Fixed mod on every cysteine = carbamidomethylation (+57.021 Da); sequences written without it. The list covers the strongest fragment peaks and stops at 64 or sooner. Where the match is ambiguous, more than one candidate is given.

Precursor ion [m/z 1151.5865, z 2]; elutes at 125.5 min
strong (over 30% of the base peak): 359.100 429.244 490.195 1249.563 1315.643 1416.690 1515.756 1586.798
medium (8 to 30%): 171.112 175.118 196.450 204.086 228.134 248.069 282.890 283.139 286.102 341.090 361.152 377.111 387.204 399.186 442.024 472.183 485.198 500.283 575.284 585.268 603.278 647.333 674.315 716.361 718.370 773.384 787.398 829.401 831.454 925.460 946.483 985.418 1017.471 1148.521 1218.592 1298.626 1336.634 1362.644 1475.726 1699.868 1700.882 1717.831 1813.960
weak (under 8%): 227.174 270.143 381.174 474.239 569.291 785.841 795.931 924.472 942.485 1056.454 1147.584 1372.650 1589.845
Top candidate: ESCLILAVTPANSDLANSDALK [secure]
PTMs: only the fixed ones; Molecular formula: C97H164N26O36S; Monoisotopic mass: 2301.1522 Da; Precursor mass error: +2.7 ppm; Cleavages seen: 12 of 21; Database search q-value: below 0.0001; Protein match: Dynamin-2 (DNM2, A0A671YUL6); Position in protein: 167-188; Taxon: Sparus aurata; Order not fixed by the main ion series: E1-C3, A11-S13, N17-K22
Annotation: 647.33 = y6, 718.37 = y7, 831.45 = y8, 946.48 = y9, 1218.59 = y12, 1315.64 = y13, 1416.69 = y14, 1515.76 = y15, 1586.80 = y16, 1699.87 = y17, 377.11 = b3, 490.20 = b4, 603.28 = b5, 716.36 = b6, 787.40 = b7, 1298.63 = y13-NH3, 359.10 = b3-H2O, 472.18 = b4-H2O, 585.27 = b5-H2O, 575.28 = a5, 171.11 = internal AV, 227.17 = internal LI, 248.07 = internal SC, 270.14 = internal TPA, 283.14 = internal PAN, 361.15 = internal SCL, 387.20 = internal CLI, 474.24 = internal SCLI, 485.20 = internal PANSD, 1700.88 = y17 13C

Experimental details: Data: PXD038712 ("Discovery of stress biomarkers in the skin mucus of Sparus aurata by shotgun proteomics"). Organism: Sparus aurata. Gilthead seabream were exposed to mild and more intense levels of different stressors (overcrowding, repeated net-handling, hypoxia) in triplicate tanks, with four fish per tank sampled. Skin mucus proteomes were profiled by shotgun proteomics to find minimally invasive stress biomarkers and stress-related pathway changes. Sample conditions: material: skin mucus; treatment: hypoxia. Enzymatic digestion was performed using trypsin. Spectrometer: Q Exactive.